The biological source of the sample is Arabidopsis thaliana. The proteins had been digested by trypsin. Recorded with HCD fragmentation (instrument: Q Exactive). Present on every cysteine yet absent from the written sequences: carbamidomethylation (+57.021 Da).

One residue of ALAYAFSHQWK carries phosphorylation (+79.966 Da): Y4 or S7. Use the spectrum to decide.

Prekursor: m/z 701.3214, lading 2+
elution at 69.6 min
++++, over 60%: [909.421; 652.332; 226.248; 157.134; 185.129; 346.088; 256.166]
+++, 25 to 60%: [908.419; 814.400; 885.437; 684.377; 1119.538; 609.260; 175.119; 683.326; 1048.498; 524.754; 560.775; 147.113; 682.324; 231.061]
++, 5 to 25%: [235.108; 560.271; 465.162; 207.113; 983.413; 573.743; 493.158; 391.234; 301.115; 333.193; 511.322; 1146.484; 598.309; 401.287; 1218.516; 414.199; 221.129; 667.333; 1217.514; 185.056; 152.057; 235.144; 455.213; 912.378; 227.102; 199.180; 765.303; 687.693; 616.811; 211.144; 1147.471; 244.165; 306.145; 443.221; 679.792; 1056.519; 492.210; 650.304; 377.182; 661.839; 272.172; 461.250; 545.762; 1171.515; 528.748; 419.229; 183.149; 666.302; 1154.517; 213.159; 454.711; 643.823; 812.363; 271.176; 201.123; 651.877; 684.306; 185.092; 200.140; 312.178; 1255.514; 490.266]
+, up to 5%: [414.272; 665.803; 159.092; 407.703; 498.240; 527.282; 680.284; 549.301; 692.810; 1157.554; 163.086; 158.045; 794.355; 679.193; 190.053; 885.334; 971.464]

For y5 at 765.303, y6 at 912.378 and y7 at 983.413, S7 gives a match and placement on Y4 gives none. The peptide is ALAYAFS[+79.9663]HQWK; the site is S7.

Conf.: confident, 99%
Peaks accounted for: 147.113 = y1; 157.134 = a2; 159.092 = Imm-W; 185.129 = b2; 207.113 = internal AY-CO; 235.108 = internal AY; 256.166 = b3; 306.145 = internal AYA; 333.193 = y2; 391.234 = a4; 407.703 = y6-H3PO4++; 419.229 = b4; 443.221 = y7-H3PO4++; 461.250 = y3; 490.266 = b5; 492.210 = y7++; 524.754 = y8-H3PO4++; 560.271 = y9-H3PO4++; 560.775 = y9-H3PO4++ isotope; 573.743 = y8++; 598.309 = y4; 609.260 = y9++; 616.811 = y10-H3PO4++; 652.332 = precursor-H3PO4++; 665.803 = y10++; 666.302 = y10++ isotope; 667.333 = y5-H3PO4; 692.810 = precursor-NH3++; 765.303 = y5; 814.400 = y6-H3PO4; 885.437 = y7-H3PO4; 912.378 = y6; 971.464 = b9-H3PO4; 983.413 = y7; 1048.498 = y8-H3PO4; 1119.538 = y9-H3PO4; 1146.484 = y8; 1157.554 = b10-H3PO4; 1217.514 = y9; 1218.516 = y9 isotope